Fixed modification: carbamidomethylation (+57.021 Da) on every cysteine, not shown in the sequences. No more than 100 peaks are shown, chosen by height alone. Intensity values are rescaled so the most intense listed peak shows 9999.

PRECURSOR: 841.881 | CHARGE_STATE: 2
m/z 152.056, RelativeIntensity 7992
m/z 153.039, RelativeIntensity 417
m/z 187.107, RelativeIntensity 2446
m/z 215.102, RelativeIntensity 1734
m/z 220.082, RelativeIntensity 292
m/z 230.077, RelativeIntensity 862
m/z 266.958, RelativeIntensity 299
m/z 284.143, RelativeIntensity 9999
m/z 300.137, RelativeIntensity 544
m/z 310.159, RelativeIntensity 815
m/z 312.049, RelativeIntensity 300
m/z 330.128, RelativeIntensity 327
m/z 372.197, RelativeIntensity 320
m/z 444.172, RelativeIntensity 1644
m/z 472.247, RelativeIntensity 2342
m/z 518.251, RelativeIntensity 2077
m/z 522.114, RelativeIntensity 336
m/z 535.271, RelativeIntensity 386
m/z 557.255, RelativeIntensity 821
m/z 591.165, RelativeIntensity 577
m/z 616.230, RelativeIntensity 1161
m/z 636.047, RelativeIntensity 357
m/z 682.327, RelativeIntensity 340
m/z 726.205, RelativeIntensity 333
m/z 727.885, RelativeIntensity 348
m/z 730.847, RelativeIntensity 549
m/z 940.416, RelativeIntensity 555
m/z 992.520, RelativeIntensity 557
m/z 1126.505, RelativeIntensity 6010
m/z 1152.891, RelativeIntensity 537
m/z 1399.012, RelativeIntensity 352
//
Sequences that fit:
1. N(deam)VDNIWEEFSTAEK 90%
PTMs: deamidation on N1
Molecular formula: C74H107N17O28
Cleavages seen: 6 of 13
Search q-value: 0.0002
Stretches of unproven order: N1-V2, E7-F9, S10-K14
Marked peaks: 535.271 y5; 940.416 y8; 1126.505 y9; 215.102 b2; 330.128 b3; 444.172 b4; 557.255 b5; 187.107 a2

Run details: The sample was prepared from Caenorhabditis elegans. Sample details: material: whole worm lysate, RNA bait pulldown; time: gravid adult; medium: NGM plates with E. coli HB101. Protein digestion was performed with trypsin. Instrument = Q Exactive. Fragment peaks have been charge-reduced to 1+ wherever their charge could be determined.